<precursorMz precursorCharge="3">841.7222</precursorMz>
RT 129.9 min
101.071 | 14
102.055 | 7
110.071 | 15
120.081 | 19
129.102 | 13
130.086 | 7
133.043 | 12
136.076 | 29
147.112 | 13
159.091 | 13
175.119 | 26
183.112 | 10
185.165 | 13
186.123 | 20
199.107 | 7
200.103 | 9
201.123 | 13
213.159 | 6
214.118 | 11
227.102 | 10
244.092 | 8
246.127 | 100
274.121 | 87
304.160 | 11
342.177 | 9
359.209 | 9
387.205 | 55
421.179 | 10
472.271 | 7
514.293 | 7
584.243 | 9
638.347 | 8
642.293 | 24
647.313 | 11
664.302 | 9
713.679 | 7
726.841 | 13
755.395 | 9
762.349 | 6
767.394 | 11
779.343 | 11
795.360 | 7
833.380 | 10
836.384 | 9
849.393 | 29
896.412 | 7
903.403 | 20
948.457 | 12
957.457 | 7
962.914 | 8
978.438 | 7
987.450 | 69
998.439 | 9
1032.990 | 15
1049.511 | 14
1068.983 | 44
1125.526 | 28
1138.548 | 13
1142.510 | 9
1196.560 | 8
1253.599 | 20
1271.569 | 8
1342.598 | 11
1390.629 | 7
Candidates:
1. C(+57.02)LIYPAHDYHGFTVSTVEEER (high)
PTMs: carbamidomethylation on C1
Calculated monoisotopic mass: 2522.1536 Da
Precursor error: -3.5 ppm
Bonds covered: 12 of 20
Protein: Persulfide dioxygenase ETHE1, mitochondrial (ETHE1, O95571)
Organism: Homo sapiens
Peak identities:
102.055,immonium E
110.071,immonium H
120.081,immonium F
133.043,a1
136.076,immonium Y
175.119,y1
183.112,TV-H2O internal
201.123,TV internal
246.127,a2
274.121,b2
304.160,y2
359.209,a3
387.205,b3
421.179,PAHD internal
584.243,PAHDY internal
647.313,b5
664.302,b11^2+
779.343,b13-H2O^2+
849.393,y7
903.403,y15^2+
948.457,y8
978.438,y17-H2O^2+
987.450,y17^2+
1049.511,y9
1068.983,y18^2+
1125.526,y19^2+
1196.560,y10
1253.599,y11

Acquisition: Source organism: Homo sapiens. Ions fragmented via HCD.